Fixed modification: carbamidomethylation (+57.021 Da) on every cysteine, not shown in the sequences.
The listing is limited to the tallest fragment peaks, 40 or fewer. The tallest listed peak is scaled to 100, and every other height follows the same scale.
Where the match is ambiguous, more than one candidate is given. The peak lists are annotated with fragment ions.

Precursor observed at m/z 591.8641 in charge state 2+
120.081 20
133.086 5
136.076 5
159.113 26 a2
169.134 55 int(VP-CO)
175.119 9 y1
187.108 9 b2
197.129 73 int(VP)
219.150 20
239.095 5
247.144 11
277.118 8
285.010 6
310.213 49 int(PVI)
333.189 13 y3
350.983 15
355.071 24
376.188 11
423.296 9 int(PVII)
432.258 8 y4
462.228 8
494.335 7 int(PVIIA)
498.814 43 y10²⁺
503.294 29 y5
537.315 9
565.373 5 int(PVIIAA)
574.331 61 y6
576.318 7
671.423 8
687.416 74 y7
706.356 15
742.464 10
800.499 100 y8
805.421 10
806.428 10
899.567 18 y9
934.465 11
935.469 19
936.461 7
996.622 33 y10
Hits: {"SVPVIIAAVGTR": "99%"}
Mods: none
Calculated monoisotopic mass: 1181.7132 Da
Explained intensity: 72%
Protein match: Rho-related BTB domain-containing protein 3 (RHOBTB3, O94955)
Position in protein: 125-136
Order taken from the database: S1-V2, G10-T11

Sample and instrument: Organism of origin: Homo sapiens. Precursor fragmentation: HCD.